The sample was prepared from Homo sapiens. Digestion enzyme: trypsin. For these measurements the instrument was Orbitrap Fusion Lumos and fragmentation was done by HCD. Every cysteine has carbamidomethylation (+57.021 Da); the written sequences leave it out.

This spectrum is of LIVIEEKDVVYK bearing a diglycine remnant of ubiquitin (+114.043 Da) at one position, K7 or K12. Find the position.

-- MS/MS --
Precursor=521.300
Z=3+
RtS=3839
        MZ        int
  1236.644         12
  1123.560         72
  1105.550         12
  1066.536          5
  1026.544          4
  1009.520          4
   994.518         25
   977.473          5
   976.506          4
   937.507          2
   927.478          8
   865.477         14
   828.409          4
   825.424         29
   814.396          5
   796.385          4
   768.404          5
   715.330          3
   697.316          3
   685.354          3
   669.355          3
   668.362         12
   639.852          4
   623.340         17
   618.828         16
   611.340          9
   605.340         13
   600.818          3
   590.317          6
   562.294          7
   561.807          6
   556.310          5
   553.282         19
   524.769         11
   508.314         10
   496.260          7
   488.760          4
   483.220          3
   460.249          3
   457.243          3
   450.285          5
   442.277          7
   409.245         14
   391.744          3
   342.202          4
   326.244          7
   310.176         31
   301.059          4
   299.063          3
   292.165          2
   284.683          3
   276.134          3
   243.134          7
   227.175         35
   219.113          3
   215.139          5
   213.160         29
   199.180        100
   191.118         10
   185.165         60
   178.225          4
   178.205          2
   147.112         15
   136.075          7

K7 is the site: LIVIEEK[GG]DVVYK. K7 fits y_1 at 147.112, y_2 at 310.176 and y_5 at 623.340; the alternative, K12, fails to.

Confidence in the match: near certain, 99%
Fragment annotation: [(136.075, "Y immonium"), (147.112, "y_1"), (185.165, "internal IV-CO"), (199.180, "a_2"), (213.160, "internal IV"), (215.139, "internal IE-CO"), (227.175, "b_2"), (243.134, "internal IE"), (292.165, "y_2-H2O"), (310.176, "y_2"), (326.244, "b_3"), (342.202, "internal VIE"), (409.245, "y_3"), (457.243, "internal K[GG]DV"), (488.760, "y_7-H2O^2"), (508.314, "y_4"), (553.282, "y_8-H2O^2"), (556.310, "internal K[GG]DVV"), (618.828, "y_9^2"), (623.340, "y_5"), (668.362, "y_10^2"), (865.477, "y_6"), (976.506, "y_7-H2O"), (994.518, "y_7"), (1105.550, "y_8-H2O"), (1123.560, "y_8"), (1236.644, "y_9")]
Apparently also in the isolation window: AFGYYGPLR/2 at m/z 522.27, with b_2 219.113, b_3 276.134, y_4 442.277, y_5 605.340, y_6 768.404, y_7 825.424